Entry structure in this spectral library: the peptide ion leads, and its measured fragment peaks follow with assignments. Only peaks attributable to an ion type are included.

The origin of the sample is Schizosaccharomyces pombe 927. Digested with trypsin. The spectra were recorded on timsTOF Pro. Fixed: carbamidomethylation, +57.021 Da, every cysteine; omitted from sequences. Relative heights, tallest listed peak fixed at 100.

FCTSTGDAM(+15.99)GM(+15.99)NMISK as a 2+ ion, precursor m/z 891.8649
234.142:5 (y2),
280.112:10 (a2),
308.106:32 (b2),
347.231:32 (y3),
391.141:5 (b3-H2O),
409.153:9 (b3),
478.170:8 (b4-H2O),
478.268:10 (y4),
592.311:9 (y5),
636.243:29 (b6-H2O),
687.791:9 (y13++),
729.809:5 (y14-NH3++),
732.374:6 (y7-CH4SO),
739.345:7 (y6),
796.370:24 (y7),
840.323:13 (b8),
943.412:6 (y8),
950.444:11 (y9-CH4SO),
1129.475:10 (y10),
1186.481:6 (y11),
1287.531:8 (y12),
1475.625:23 (y14),
1782.717:100 (precursor)
ID confidence: very high

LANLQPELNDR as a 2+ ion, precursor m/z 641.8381
299.170:13 (b3),
356.194:4 (internal-NLQ),
517.272:3 (y4),
523.290:16 (b5-NH3),
540.322:9 (b5),
725.364:3 (y6-H2O),
743.369:100 (y6),
748.406:3 (b7-H2O),
871.422:31 (y7),
984.519:3 (y8),
1169.586:5 (y10)
ID confidence: very high

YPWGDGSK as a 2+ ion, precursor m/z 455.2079
216.133:2 (y2-H2O),
233.130:2 (a2),
234.144:2 (y2),
261.124:2 (b2),
273.157:2 (y3-H2O),
291.166:12 (y3),
317.109:4 (internal-GDGS),
389.170:2 (y4-NH3),
406.193:10 (y4),
445.201:2 (y5-H2O),
446.203:3 (precursor-H2O++),
463.213:73 (y5),
504.223:2 (b4),
513.207:1 (internal-PWGDG),
600.240:5 (internal-PWGDGS),
631.281:12 (y6-H2O),
632.263:5 (y6-NH3),
649.294:100 (y6),
728.329:3 (y7-H2O),
746.346:70 (y7)
ID confidence: very high

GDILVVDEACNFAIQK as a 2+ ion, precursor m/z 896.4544
258.147:21 (a3),
286.137:44 (b3),
371.226:26 (y3-NH3),
388.252:15 (y3),
399.222:93 (b4),
427.257:8 (internal-LVVD),
441.280:13 (y4-H2O),
459.292:24 (y4),
470.293:34 (a5),
493.185:7 (internal-ACNF),
498.293:100 (b5),
606.367:21 (y5),
697.341:13 (y12++),
720.406:17 (y6),
880.434:13 (y7),
951.479:34 (y8),
1080.513:24 (y9),
1195.543:69 (y10),
1294.607:13 (y11)
ID confidence: very high